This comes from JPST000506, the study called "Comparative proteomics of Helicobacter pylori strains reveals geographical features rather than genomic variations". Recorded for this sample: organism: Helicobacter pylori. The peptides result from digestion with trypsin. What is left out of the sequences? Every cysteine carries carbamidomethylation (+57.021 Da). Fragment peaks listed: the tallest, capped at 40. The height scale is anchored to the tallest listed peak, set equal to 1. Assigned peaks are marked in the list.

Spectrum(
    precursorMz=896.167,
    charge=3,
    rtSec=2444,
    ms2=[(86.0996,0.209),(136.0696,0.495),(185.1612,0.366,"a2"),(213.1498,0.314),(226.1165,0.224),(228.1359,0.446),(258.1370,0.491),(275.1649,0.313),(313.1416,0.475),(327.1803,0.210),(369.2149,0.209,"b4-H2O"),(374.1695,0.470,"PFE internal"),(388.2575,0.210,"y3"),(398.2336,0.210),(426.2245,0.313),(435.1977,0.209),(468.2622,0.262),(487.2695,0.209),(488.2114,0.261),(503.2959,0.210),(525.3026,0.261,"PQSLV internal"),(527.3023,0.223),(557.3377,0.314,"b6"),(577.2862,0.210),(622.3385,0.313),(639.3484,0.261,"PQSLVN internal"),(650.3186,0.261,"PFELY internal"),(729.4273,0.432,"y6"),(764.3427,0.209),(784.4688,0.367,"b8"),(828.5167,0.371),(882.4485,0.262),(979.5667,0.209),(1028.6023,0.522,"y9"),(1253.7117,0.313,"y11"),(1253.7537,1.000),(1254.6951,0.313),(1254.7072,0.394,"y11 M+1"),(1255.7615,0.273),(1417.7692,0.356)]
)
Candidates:
- LVSSVALNPFELYPQSLVNLNIQK (strong, 90%)
Modified residues: none
Calculated mass: 2685.4742 Da
Intensity explained: 34%
Bonds covered: 6 of 23
Protein: Phosphoglucosamine mutase (glmM, A0A7G1HLQ4)
Location: 359-382
Species: Helicobacter pylori
Neutral mass: 2685.479 Da
Order not fixed by the main ion series: L1-A6, L7-N8, P9-Y13, P14-Q15, S16-V18, N19-N21, I22-K24